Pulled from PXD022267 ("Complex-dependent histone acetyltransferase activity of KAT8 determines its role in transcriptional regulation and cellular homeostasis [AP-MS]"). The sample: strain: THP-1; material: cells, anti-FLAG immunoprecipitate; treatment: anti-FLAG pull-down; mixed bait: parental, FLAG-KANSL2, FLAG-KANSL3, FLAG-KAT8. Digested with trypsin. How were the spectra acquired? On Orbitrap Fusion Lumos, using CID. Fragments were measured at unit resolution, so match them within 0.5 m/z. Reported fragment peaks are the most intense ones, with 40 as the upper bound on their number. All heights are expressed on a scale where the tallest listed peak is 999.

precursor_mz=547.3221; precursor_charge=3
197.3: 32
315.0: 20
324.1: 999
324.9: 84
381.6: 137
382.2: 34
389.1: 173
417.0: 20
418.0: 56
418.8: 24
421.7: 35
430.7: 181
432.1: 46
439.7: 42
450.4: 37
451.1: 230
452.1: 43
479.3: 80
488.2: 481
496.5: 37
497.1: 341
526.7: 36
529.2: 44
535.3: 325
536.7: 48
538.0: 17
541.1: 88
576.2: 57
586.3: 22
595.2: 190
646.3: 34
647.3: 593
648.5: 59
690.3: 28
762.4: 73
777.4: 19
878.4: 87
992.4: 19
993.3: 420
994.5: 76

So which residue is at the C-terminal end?
Lysine, K.

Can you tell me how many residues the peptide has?
It contains 10 residues.

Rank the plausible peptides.
(+304.21)-ISANSTDPVK(+304.21) - very high, 99%

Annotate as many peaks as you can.
451.1 (y1 +K(+304.21)), 647.3 (y3 +PV), 324.1 (y3^2), 762.4 (y4 +D), 381.6 (y4^2), 432.1 (y5^2 +T), 418.0 (b1 +(+304.21)-I), 576.2 (b3 +SA), 690.3 (b4 +N), 777.4 (b5 +S), 389.1 (b5^2), 878.4 (b6 +T), 439.7 (b6^2), 993.3 (b7 +D), 497.1 (b7^2), 595.2 (b9^2 +PV), 430.7 (b6-H2O^2), 488.2 (b7-H2O^2), 536.7 (b8-H2O^2), 586.3 (b9-H2O^2), 541.1 (precursor-H2O^3), 452.1 (y1 iso1), 648.5 (y3 iso1), 994.5 (b7 iso1)

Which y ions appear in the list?
y1, y3, y4 and y5.